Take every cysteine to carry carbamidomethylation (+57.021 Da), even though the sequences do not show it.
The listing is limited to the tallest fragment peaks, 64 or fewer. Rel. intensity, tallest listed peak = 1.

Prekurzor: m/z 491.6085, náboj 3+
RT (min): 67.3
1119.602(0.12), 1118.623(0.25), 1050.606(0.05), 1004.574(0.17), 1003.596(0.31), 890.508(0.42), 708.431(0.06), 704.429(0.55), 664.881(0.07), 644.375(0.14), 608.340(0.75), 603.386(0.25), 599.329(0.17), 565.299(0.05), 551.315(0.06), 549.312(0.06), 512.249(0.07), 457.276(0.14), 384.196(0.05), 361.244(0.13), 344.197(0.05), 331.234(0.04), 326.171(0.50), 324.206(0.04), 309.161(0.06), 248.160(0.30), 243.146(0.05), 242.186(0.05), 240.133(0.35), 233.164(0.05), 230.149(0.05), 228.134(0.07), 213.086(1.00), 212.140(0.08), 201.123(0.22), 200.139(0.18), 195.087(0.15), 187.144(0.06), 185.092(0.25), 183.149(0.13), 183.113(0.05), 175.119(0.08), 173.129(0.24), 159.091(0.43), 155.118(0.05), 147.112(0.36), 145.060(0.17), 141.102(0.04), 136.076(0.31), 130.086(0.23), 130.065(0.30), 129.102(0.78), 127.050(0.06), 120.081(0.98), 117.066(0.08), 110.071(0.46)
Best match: GSLPDLWTK(+114.04)ITK
Confidence in the match: more likely than not
Lower-ranked matches: GSIPDLWTK(+114.04)ITK (less likely)
The I/L forms fit the peaks equally well.
Neutral mass: 1471.804 Da
Fragment ions for the first candidate:
147.112: y1+
248.160: y2+
361.244: y3+
603.386: y4+
704.429: y5+
890.508: y6+
1003.596: y7+
1118.623: y8+
608.340: y9++
664.881: y10++
145.060: b2+
129.102: y1-H2O+
130.086: y1-NH3+
599.329: y9-H2O++
127.050: b2-H2O+
240.133: b3-H2O+
565.299: b6-H2O+
117.066: a2+
230.149: a3+
173.129: internal SL-CO
183.113: internal SL-H2O
185.092: internal PD-CO
201.123: internal SL
213.086: internal PD
326.171: internal LPD
457.276: internal TK(+114.04)I
512.249: internal PDLW
159.091: imm(W)

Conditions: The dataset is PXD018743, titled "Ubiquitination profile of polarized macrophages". Taxonomy: Mus musculus. The peptides result from digestion with trypsin. The instrument in this experiment was Q Exactive; ions were fragmented by HCD.